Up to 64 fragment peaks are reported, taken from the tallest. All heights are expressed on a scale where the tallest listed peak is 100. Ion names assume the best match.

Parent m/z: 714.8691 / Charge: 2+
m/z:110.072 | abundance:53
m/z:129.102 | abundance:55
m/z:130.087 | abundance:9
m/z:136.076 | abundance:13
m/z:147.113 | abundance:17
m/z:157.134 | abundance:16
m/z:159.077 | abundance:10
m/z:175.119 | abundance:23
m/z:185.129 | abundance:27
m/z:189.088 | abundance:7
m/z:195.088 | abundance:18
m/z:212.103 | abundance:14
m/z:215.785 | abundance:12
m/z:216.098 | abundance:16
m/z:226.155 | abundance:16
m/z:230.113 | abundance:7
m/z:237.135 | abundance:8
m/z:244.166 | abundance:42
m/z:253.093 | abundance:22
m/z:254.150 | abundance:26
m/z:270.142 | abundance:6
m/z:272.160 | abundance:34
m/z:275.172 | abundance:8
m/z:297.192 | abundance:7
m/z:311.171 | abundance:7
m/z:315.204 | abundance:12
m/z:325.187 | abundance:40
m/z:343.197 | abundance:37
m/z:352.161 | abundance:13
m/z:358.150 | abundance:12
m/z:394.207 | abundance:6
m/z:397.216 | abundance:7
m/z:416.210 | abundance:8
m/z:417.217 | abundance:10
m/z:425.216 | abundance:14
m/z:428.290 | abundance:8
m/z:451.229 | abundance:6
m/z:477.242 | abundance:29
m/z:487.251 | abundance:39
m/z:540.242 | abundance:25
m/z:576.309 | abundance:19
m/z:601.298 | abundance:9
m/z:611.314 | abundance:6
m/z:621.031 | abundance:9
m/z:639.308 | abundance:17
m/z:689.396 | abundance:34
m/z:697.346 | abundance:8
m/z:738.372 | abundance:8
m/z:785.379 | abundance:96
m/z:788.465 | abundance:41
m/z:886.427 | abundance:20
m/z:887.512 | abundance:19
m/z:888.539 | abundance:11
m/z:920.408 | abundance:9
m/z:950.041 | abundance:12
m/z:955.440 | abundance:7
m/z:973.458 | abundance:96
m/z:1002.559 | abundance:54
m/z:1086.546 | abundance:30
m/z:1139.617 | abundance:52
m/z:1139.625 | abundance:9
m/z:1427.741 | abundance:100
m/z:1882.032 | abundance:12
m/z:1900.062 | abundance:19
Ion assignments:
m/z 147.113: y1+
m/z 275.172: y3+
m/z 487.251: y5+
m/z 601.298: y6+
m/z 785.379: y8+
m/z 886.427: y9+
m/z 973.458: y10+
m/z 1086.546: y11+
m/z 185.129: b2+
m/z 272.160: b3+
m/z 343.197: b4+
m/z 129.102: y1-H2O+
m/z 130.087: y1-NH3+
m/z 955.440: y10-H2O+
m/z 254.150: b3-H2O+
m/z 325.187: b4-H2O+
m/z 157.134: a2+
m/z 244.166: a3+
m/z 315.204: a4+
m/z 212.103: ASA-H2O internal
m/z 230.113: ASA internal
Putative IDs:
#1 LASAISTPSNPDGAK, 99%
Modifications: none
Theoretical neutral mass: 1427.7256 Da
Precursor error: -1.4 ppm
Backbone bonds with an ion: 10 of 14
Species: Brachypodium distachyon
Measured neutral mass: 1427.724 Da
Residues the ladder does not order: L1-A2, P8-S9, P11-D12, G13-A14

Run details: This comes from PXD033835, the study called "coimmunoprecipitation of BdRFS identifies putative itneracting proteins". Origin (species): Brachypodium distachyon. Sample details: material: leaf; health: healthy; extract: co-immunoprecipitation eluate, in-gel trypsin digest. Cleaved with trypsin. Acquisition instrument: Q Exactive HF. Processing: isotope clusters collapsed and converted to charge 1; other peaks left as measured.